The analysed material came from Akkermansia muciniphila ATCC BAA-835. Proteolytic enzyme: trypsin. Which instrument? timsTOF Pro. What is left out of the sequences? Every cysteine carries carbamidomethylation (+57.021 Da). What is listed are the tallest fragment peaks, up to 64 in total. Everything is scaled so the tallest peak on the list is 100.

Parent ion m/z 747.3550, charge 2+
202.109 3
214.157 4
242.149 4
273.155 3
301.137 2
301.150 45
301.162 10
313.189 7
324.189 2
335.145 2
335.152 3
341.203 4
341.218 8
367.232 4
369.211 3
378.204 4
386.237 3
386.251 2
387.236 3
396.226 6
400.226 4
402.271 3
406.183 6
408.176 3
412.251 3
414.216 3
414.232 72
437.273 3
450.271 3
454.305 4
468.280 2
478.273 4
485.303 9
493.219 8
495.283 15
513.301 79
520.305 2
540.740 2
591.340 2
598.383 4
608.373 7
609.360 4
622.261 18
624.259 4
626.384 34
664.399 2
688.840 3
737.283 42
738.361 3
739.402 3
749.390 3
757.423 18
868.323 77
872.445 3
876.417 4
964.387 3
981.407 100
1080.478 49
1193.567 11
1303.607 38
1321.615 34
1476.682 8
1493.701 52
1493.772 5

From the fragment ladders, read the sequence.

Neutral precursor mass: 1492.695 Da, from m/z 747.3550 at charge 2+.

y fragments, read from the C-terminus, starting with one water and one proton (19.018):
y2 335.152: +316.134 = perhaps C(+57.02) + R (order unknown)
y3 406.183: +71.031 = A
y4 493.219: +87.036 = S
y5 622.261: +129.042 = E
y6 737.283: +115.022 = D
y7 868.323: +131.040 = M
y8 981.407: +113.084 = L/I
y9 1080.478: +99.071 = V
y10 1193.567: +113.089 = L/I
y11 1321.615: +128.048 = Q
Mass difference, last y ion to MH+: 172.09 = perhaps A + T (order unknown)

With a proton (1.007) as the starting point, the b ladder from the N-terminus reads:
b? 301.150: +300.143 = a gap (residues unknown)
b? 414.232: +113.082 = L/I
b? 513.301: +99.069 = V
b? 626.384: +113.083 = L/I
b? 757.423: +131.039 = M
b? 872.445: +115.022 = D

From these steps alone: {172.09}QLVLMDESA{316.134}. I and L are not distinguished.

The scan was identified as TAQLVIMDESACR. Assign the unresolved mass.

172.09 Da is TA, whose residues add up to 172.085.
316.134 Da is C(cam)R, whose residues add up to 316.132.
The peptide's calculated mass is 1492.701 Da.

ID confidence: 0.99
Annotation: 335.15 = y(2) | 406.18 = y(3) | 493.22 = y(4) | 622.26 = y(5) | 737.28 = y(6) | 868.32 = y(7) | 981.41 = y(8) | 1080.48 = y(9) | 540.74 = y(9) 2+ | 1193.57 = y(10) | 1321.62 = y(11) | 301.15 = b(3) | 414.23 = b(4) | 513.30 = b(5) | 626.38 = b(6) | 757.42 = b(7) | 872.45 = b(8) | 964.39 = y(8)-NH3 | 1303.61 = y(11)-H2O | 396.23 = b(4)-H2O | 495.28 = b(5)-H2O | 608.37 = b(6)-H2O | 609.36 = b(6)-NH3 | 739.40 = b(7)-H2O | 273.16 = a(3) | 386.24 = a(4) | 485.30 = a(5) | 1493.70 = precursor | 242.15 = int(QL) | 341.22 = int(QLV) | 412.25 = int(AQLV)